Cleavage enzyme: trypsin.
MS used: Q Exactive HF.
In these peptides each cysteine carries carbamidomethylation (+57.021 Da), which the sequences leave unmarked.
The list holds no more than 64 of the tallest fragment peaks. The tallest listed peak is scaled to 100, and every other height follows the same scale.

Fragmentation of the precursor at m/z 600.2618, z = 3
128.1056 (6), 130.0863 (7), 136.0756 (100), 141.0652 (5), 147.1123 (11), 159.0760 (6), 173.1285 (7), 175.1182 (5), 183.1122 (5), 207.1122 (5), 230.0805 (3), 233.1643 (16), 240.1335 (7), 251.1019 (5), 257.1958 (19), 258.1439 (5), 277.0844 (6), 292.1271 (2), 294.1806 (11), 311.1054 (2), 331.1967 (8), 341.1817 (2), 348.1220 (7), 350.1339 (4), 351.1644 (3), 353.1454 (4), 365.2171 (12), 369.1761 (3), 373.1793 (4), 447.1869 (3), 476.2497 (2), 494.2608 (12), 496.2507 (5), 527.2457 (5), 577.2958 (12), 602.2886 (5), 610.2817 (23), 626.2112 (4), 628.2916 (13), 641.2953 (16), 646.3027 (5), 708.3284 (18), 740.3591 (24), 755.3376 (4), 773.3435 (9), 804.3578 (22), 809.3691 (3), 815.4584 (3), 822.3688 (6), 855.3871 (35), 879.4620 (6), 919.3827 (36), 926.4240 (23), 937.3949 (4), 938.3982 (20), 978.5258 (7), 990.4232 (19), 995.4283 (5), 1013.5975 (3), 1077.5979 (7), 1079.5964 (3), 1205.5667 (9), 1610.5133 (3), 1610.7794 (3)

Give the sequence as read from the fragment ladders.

From precursor m/z 600.2618 and charge 3+, the neutral mass comes to 1797.764 Da.

The y ions, taken from the C-terminus, build up from water plus a proton (19.018):
y1 147.1123: +128.0945 = K
y2 294.1806: +147.0683 = F
y3 365.2171: +71.0365 = A
y4 494.2608: +129.0437 = E
y5 641.2953: +147.0345 = M(+15.99)
y6 804.3578: +163.0625 = Y
y7 919.3827: +115.0249 = D
y8 990.4232: +71.0405 = A
Gap from the last y ion to MH+: 808.35 = residues not identified by this step

In the b series, reading runs from the N-terminus and begins at a proton (1.007):
b2 258.1439: +257.1366 = maybe E + K, or R + T; order not shown
b? 646.3027: +388.1588 = residues not identified by this step
b? 809.3691: +163.0664 = Y
b? 995.4283: +186.0592 = maybe A + D, or E + G; order not shown

From these steps alone: {257.1366}{388.1588}YADYM[+15.9949]EAFK.

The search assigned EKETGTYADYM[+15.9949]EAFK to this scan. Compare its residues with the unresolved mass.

EK weighs 257.138, for the gap of 257.1366.
ETGT weighs 388.159, for the gap of 388.1588.
Total: 1797.777 Da calculated, 1797.764 Da from the precursor.

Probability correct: 0.90
Labelled peaks: immonium Y = 136.08, y7 = 919.38, y7-64 = 855.39, y6-64 = 740.36, y8-64 = 926.42, y6 = 804.36, y8 = 990.42, y5 = 641.30, b6-18 = 628.29, y3 = 365.22, y4 = 494.26, y5-64 = 577.30, y2 = 294.18, y1 = 147.11, internal M[+15.9949]EA = 348.12, b2-18 = 240.13, y1-17 = 130.09, internal TG = 159.08, internal M[+15.9949]E = 277.08, b5-18 = 527.25, b2 = 258.14, b6 = 646.30, b9 = 995.43, y3^2+ = 183.11, internal TG-18 = 141.07, internal YAD = 350.13, b3-18 = 369.18, b7 = 809.37, y4-18 = 476.25, internal YM[+15.9949] = 311.11